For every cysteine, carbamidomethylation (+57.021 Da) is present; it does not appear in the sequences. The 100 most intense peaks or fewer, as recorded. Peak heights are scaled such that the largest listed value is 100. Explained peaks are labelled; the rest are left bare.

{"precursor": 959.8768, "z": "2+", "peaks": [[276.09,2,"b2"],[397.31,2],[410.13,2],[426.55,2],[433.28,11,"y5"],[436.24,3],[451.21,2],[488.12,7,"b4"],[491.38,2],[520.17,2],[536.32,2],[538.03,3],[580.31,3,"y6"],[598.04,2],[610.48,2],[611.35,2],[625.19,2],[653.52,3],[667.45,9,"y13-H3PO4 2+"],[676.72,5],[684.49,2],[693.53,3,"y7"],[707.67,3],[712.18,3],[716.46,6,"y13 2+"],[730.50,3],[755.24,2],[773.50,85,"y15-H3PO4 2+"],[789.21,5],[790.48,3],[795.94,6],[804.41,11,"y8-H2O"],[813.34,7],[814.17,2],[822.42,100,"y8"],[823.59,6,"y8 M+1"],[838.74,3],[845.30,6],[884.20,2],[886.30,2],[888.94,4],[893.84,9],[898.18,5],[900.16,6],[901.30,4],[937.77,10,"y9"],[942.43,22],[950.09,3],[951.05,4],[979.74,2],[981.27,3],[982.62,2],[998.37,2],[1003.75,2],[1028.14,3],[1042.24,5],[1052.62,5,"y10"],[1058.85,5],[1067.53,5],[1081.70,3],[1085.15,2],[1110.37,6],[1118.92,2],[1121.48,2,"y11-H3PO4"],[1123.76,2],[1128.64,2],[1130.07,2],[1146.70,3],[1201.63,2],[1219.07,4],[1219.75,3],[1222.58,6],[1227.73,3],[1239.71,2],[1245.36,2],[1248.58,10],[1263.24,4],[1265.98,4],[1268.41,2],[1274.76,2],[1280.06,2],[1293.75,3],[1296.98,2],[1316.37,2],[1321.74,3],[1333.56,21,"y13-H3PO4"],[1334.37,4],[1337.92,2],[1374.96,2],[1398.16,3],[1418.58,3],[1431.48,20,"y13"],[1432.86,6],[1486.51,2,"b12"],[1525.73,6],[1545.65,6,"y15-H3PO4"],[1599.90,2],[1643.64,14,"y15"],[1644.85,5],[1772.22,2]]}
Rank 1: FQPDPDS[Phospho]DDELFGSGGR (almost certain, 99%)
Modified residues: phosphorylation on S7; Chemical formula: C78H112N21O34P; Theoretical neutral mass: 1917.7418 Da; Explained intensity: 53%; Bonds covered: 8 of 16; Measured neutral mass: 1917.739 Da

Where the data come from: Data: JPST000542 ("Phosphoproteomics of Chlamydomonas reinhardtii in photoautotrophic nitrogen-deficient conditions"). Recorded for this sample: organism: Chlamydomonas reinhardtii; material: cells; medium: photoautotrophic, nitrogen-deficient, air with 5% CO2. Proteolytic enzyme: trypsin. Source instrument: LTQ Orbitrap. The fragment scans are low resolution (about ±0.5 m/z).